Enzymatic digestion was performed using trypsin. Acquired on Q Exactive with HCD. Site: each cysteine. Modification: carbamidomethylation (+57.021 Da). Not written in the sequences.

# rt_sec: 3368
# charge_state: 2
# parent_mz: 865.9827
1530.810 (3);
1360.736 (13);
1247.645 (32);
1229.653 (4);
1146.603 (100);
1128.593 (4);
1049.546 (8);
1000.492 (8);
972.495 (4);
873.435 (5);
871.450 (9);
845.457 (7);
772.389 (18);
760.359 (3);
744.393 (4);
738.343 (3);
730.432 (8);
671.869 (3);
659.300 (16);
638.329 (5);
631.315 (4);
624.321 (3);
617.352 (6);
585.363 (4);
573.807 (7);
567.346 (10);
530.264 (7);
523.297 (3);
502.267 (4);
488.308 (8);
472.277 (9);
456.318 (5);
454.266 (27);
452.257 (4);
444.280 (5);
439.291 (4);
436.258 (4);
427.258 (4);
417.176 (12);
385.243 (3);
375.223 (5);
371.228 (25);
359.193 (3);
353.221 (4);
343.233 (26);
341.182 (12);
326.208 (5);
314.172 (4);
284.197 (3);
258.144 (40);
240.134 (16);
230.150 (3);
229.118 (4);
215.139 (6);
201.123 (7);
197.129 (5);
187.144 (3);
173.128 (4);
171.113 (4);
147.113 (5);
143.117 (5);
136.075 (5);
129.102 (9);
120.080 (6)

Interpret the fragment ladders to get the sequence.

The 2+ precursor ion, m/z 865.9827, has neutral mass 1729.951 Da.

Starting from water plus a proton (19.018), the y series reads from the C-terminus:
y1 147.113: +128.095 = K
y3 375.223: +228.110 = a gap that fits D + L/I, or E + V, or M + P (order open)
y4 488.308: +113.085 = L/I
y5 617.352: +129.044 = E
y6 730.432: +113.080 = L/I
y7 845.457: +115.025 = D
y9 1049.546: +204.089 = a gap that fits F + G (order open)
y10 1146.603: +97.057 = P
y11 1247.645: +101.042 = T
y12 1360.736: +113.091 = L/I
From: last y ion; to: whole peptide (MH+); difference: 370.22 = a stretch that the mass alone does not identify

b ladder, read from the N-terminal end, beginning with a proton (1.007):
b2 201.123: +200.116 = a gap that fits L/I + S, or T + V (order open)
b3 258.144: +57.021 = G
b4 371.228: +113.084 = L/I
b6 585.363: +214.135 = a gap that fits L/I + T (order open)

These singly charged ions give only part of the sequence: [gap 200.116]GLLTP[gap 204.089]DLEL[gap 228.110]K. Read L as L or I.

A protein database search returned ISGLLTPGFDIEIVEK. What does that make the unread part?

200.116 = IS (calculated 200.116)
204.089 = GF (calculated 204.090)
228.110 = VE (calculated 228.111)
The whole peptide comes to 1729.950 Da, against 1729.951 measured.

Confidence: almost certain, 99%
Explained peaks: 147.113 is y1; 375.223 is y3; 488.308 is y4; 617.352 is y5; 730.432 is y6; 845.457 is y7; 1049.546 is y9; 1146.603 is y10; 573.807 is y10++; 1247.645 is y11; 1360.736 is y12; 201.123 is b2; 258.144 is b3; 371.228 is b4; 585.363 is b6; 129.102 is y1-H2O; 1128.593 is y10-H2O; 671.869 is y12-H2O++; 240.134 is b3-H2O; 353.221 is b4-H2O; 567.346 is b6-H2O; 173.128 is a2; 230.150 is a3; 343.233 is a4; 143.117 is GL-CO internal; 171.113 is GL internal; 187.144 is LT-CO internal; 197.129 is LT-H2O internal; 215.139 is LT internal; 229.118 is DI internal; 284.197 is GLL internal; 385.243 is GLLT internal; 417.176 is PGFD internal; 530.264 is PGFDI internal; 659.300 is PGFDIE internal; 120.080 is immonium F